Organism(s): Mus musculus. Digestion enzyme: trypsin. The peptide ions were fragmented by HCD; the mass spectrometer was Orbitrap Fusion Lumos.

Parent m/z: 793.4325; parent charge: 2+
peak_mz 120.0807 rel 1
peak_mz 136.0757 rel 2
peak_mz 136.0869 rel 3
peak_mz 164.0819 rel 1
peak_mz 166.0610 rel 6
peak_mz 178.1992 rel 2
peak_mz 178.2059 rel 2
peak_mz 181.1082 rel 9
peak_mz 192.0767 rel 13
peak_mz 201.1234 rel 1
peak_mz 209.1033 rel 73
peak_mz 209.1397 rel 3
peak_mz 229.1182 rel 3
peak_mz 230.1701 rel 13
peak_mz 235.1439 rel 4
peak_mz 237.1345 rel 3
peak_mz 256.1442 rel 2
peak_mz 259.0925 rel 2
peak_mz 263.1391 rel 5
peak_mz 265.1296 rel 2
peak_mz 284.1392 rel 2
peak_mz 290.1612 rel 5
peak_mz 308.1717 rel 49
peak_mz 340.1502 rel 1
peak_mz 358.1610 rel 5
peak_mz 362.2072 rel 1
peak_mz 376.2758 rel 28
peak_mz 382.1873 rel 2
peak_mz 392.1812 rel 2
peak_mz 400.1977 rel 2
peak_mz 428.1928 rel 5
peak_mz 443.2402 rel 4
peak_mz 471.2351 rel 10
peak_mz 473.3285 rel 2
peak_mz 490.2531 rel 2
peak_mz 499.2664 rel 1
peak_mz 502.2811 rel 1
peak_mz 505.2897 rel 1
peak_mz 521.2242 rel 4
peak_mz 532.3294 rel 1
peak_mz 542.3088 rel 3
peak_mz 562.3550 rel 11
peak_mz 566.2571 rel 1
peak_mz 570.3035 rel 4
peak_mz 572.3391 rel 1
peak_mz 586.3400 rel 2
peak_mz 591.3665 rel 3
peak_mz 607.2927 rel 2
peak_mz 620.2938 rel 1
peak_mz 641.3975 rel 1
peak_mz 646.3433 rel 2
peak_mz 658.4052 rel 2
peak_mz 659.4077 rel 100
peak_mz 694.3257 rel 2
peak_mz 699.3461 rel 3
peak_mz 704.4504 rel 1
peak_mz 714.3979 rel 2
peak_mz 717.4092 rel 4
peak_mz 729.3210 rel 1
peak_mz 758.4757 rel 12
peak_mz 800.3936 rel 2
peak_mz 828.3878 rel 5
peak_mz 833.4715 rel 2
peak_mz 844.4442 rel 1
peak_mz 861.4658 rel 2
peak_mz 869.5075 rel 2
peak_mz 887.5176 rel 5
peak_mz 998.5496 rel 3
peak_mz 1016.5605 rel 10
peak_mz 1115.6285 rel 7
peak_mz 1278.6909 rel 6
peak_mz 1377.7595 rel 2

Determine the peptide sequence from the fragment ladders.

The precursor sits at m/z 793.4325 with charge 2+, so the neutral mass is 1584.850 Da.

The y ladder begins at 19.018 (water plus a proton) and is read from the C-terminus:
y1 376.2758: +357.2580 = K(+229.16)
y2 562.3550: +186.0792 = W
y3 659.4077: +97.0527 = P
y4 758.4757: +99.0680 = V
y5 887.5176: +129.0419 = E
y6 1016.5605: +129.0429 = E
y7 1115.6285: +99.0680 = V
y8 1278.6909: +163.0624 = Y
y9 1377.7595: +99.0686 = V
MH+ - last y ion: 208.10 = a gap that fits A + H (order open)

b ladder as read from the N-terminus, with a proton (1.007) as the base:
b2 209.1033: +208.0960 = a gap that fits A + H (order open)
b3 308.1717: +99.0684 = V
b4 471.2351: +163.0634 = Y
b5 570.3035: +99.0684 = V
b6 699.3461: +129.0426 = E
b7 828.3878: +129.0417 = E

What the steps support is <gap 208.0960>VYVEEVPWK[TMT6plex]; they leave the rest open.

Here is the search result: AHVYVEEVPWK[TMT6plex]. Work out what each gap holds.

208.0960 = AH (calculated 208.096)
The whole peptide comes to 1584.850 Da, against 1584.850 measured.

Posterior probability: 0.99
Ions assigned: 376.2758 y(1)+, 562.3550 y(2)+, 659.4077 y(3)+, 758.4757 y(4)+, 887.5176 y(5)+, 1016.5605 y(6)+, 1115.6285 y(7)+, 1278.6909 y(8)+, 1377.7595 y(9)+, 209.1033 b(2)+, 308.1717 b(3)+, 471.2351 b(4)+, 570.3035 b(5)+, 699.3461 b(6)+, 828.3878 b(7)+, 641.3975 y(3)-H2O+, 869.5075 y(5)-H2O+, 998.5496 y(6)-H2O+, 290.1612 b(3)-H2O+, 181.1082 a(2)+, 443.2402 a(4)+, 542.3088 a(5)+, 800.3936 a(7)+, 201.1234 internal-VE-CO, 209.1397 internal-HV-CO, 229.1182 internal-VE, 235.1439 internal-VY-CO, 237.1345 internal-HV, 256.1442 internal-PW-CO, 259.0925 internal-EE, 263.1391 internal-VY, 284.1392 internal-PW, 340.1502 internal-VEE-H2O, 358.1610 internal-VEE, 362.2072 internal-VYV, 392.1812 internal-YVE, 400.1977 internal-HVY, 499.2664 internal-HVYV, 521.2242 internal-YVEE, 136.0757 immonium Y, 230.1701 cleaved tag